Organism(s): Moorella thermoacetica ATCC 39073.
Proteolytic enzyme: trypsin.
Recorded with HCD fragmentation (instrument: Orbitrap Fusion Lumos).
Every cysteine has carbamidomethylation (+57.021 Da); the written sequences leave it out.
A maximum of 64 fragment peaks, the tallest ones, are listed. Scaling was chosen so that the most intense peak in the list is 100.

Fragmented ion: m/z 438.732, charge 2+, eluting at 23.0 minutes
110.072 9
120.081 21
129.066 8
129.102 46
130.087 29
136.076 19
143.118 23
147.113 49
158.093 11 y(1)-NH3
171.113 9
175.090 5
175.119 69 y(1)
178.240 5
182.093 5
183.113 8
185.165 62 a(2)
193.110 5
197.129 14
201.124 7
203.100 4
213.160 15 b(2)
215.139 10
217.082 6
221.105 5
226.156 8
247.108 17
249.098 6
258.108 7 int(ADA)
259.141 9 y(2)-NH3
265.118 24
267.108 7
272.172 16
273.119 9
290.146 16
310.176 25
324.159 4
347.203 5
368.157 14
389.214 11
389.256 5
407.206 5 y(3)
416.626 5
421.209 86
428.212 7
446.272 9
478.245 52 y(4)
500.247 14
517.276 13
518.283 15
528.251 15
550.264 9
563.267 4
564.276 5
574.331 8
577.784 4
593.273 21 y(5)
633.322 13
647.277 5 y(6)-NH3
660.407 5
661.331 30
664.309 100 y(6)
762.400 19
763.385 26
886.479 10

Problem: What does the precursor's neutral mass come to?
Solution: Mass (neutral) 875.449 Da, computed as (m/z − 1.00728) × 2.

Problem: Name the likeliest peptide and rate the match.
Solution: LVADAMTR, highly likely, 90%
Looks chimeric with: VAMEPKPYEPR (3+, m/z 439.56): b(2) 171.11, y(2) 272.17, b(5) 528.25, y(4) 564.28, y(5) 661.33, y(7) 886.48